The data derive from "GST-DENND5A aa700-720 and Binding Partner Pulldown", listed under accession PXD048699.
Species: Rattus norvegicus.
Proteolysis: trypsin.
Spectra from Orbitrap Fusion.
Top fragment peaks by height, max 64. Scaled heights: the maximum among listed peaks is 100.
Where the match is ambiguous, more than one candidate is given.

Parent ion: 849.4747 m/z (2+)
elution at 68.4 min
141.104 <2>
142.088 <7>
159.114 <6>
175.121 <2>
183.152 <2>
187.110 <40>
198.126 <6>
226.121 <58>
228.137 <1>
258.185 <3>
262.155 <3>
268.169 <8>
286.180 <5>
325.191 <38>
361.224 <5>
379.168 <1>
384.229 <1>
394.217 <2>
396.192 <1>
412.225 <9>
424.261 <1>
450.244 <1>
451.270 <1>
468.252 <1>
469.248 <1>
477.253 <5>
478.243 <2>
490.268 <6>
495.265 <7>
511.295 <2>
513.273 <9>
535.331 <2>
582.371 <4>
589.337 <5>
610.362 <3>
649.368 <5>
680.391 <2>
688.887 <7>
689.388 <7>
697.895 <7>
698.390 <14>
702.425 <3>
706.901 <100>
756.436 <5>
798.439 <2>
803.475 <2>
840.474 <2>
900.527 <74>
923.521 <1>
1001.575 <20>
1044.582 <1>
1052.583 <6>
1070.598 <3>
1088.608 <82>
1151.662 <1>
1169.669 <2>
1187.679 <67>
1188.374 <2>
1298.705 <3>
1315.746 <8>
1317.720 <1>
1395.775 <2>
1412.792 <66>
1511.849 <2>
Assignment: K[Carboxymethyl]VPQVSTPTLVEVSR (75%)
Neutral mass: 1696.935 Da
Peaks accounted for: a1 at 159.114, y1 at 175.121, internal VS at 187.110, internal PQ-CO at 198.126, internal PQ at 226.121, internal QV at 228.137, a2 at 258.185, y2 at 262.155, b2-H2O at 268.169, b2 at 286.180, internal VPQ at 325.191, y3 at 361.224, internal PQVS at 412.225, internal VPQV at 424.261, y4 at 490.268, b4 at 511.295, internal PQVST at 513.273, a5 at 582.371, y5 at 589.337, b5 at 610.362, y12-H2O^2 at 649.368, y13-H2O^2 at 697.895, y13-NH3^2 at 698.390, y6 at 702.425, y13^2 at 706.901, y14^2 at 756.436, b7 at 798.439, y7 at 803.475, precursor-H2O^2 at 840.474, y8 at 900.527, y9 at 1001.575, y10-H2O at 1070.598, y10 at 1088.608, y11-H2O at 1169.669, y11 at 1187.679, y12-NH3 at 1298.705, y12 at 1315.746, y13-NH3 at 1395.775, y13 at 1412.792, y14 at 1511.849